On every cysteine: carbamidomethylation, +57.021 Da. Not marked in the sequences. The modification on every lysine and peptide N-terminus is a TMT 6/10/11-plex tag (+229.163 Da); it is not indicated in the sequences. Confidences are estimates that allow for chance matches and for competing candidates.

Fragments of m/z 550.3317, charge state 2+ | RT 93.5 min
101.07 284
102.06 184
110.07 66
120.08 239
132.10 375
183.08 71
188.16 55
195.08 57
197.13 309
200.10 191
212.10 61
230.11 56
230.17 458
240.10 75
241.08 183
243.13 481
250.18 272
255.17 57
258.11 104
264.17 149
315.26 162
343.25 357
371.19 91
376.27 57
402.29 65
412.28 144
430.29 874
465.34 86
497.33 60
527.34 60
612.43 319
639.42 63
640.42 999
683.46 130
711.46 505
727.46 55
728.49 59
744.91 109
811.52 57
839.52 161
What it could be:
- LSPLAQEL: 99%
Modified residues: only the fixed ones; Theoretical neutral mass: 1098.6488 Da; Mass error: +0.1 ppm; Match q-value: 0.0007; Protein's organism: Bos taurus; Observed mass: 1098.649 Da; Specificity: one end was not made by the enzyme; Residues whose order the peaks leave open: none
Fragment ions: 101.07 imm. Q | 102.06 imm. E | 132.10 y1 | 200.10 int(AQ) | 230.11 int(QE-CO) | 230.17 whole tag | 240.10 int(QE-H2O) | 243.13 y2-H2O | 258.11 int(QE) | 315.26 a1 | 343.25 b1 | 371.19 y3-H2O | 402.29 a2 | 412.28 b2-H2O | 430.29 b2 | 527.34 b3 | 612.43 a4 | 640.42 b4 | 683.46 a5 | 711.46 b5 | 811.52 a6 | 839.52 b6

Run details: The sample analysed here came from Bos taurus. Naturally occurring bovine mastitis was studied by quantifying milk and serum proteome changes in healthy cows, cows with subclinical mastitis and cows with clinical mastitis. Samples from individual cows were TMT sixplex labelled together with a pooled internal standard and analysed by shotgun LC-MS/MS; these runs are the serum sets. The proteins were cleaved with trypsin. Analysis was carried out on Q Exactive.